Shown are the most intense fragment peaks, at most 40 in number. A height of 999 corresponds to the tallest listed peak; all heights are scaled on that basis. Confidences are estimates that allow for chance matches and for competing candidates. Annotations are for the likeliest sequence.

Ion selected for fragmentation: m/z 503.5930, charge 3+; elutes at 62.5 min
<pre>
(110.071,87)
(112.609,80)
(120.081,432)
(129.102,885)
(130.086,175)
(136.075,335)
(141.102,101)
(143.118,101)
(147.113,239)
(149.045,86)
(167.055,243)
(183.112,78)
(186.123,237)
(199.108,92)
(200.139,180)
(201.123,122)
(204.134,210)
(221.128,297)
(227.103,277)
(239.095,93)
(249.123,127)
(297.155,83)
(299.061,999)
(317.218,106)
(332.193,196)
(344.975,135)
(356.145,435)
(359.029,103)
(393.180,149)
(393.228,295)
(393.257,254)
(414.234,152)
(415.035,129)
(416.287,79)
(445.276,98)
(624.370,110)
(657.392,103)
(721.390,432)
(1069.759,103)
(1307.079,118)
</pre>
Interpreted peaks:
y1: 147.113
y2: 204.134
y3: 317.218
y4: 416.287
y7: 721.390
b2: 249.123
y1-18: 129.102
y1-17: 130.086
y2-18: 186.123
y7-64: 657.392
a2: 221.128
int PEE: 356.145
imm(F): 120.081
Best candidate: TFAPEEISAM(ox)VLGK
Match confidence: 90%
Monoisotopic mass: 1507.7592 Da
Share of listed intensity explained: 44%
Bond coverage: 6 of 13
Protein match: Putative heat shock protein 70 (Hsp70) (G4V910)
Residues: 135-148
Protein's organism: Schistosoma mansoni

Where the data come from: Sample origin: Schistosoma mansoni. Sample details: material: esophageal fragment of adult worm; time: adult, 45 days after mouse infection. Cleaved with trypsin. Note that the instrument was Q Exactive HF.